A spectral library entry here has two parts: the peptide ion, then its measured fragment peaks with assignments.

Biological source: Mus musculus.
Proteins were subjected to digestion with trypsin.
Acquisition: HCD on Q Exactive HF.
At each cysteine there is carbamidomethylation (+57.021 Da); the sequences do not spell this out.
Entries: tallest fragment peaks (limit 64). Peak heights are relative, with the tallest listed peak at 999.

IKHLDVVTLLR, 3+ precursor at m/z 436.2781
110.0714 111 immonium H
120.0808 172
129.1022 651
130.0868 65
136.0755 570
147.1127 147
158.0918 34 y1-NH3
175.1188 193 y1
185.1647 69
187.1073 44
187.1439 81
193.0970 468
199.1803 197
201.1234 111
215.1389 65
221.0917 47
223.1544 38
227.1747 51
231.1234 62
235.1070 34
242.1864 63 b2
251.1505 75
271.1753 93 y2-NH3
284.1226 50
288.2026 185 y2
294.1801 177
304.1819 120 b5++
331.1985 103
331.7060 44
339.7172 118
348.1658 32
350.1314 65
353.7144 108 b6++
361.2322 33 b3-H2O
366.1772 92 HLD internal
366.7404 36
380.7405 44
381.2125 44
389.2517 73
401.2867 225 y3
409.2046 32
443.2591 40
465.2436 43 HLDV internal
468.2447 47
480.2896 78
492.3277 32 b4
494.2748 63 KHLD internal
502.3341 999 y4
569.2292 50
589.3436 32 b5-H2O
593.3480 98
601.4028 235 y5
607.3550 113 b5
621.3345 92
643.3060 135
644.3112 137
661.3997 44
700.4691 64 y6
706.4261 158 b6
716.2960 34
727.4327 173
756.3848 49
757.3934 77
928.5839 39 y8
Certainty: 98%

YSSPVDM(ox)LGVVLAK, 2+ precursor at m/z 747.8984
110.0716 763
120.0810 129
129.1025 311 y1-H2O
130.0869 86 y1-NH3
133.0430 74
136.0758 435 immonium Y
143.1175 91
147.1126 153 y1
157.0969 68
159.0912 81
169.1335 176
171.1128 117
175.1190 251
185.0910 89
185.1647 62
197.1287 129
199.1814 85
201.0870 80
218.1503 171 y2
223.1075 128 a2
233.0927 183 b2-H2O
242.1493 129
245.1287 65
248.1137 143
251.1031 85 b2
266.1240 331
303.9547 74
312.1543 65 PVD internal
320.1245 108 b3-H2O
329.1449 140
331.2361 111 y3
353.1821 69
371.1915 68 SSPV internal
430.3036 99 y4
503.2924 173
504.2408 71
547.3318 99 y11-CH4SO++
579.3337 458 y11++
586.3947 157 y6
605.3129 84
616.3831 87
622.8495 100 y12++
690.3043 128
699.4698 94 y7
728.3561 67
730.4276 97
814.3987 83
817.4340 75
827.4257 76
846.5121 81 y8
860.4120 68
881.5581 999
897.5344 156
898.5195 65
914.5103 272
961.5398 290 y9
975.4684 72
994.6526 133
995.6417 67
1060.6145 96 y10
1093.6555 72
1122.6949 75
1157.6637 123 y11
1219.5735 62
Certainty: 99%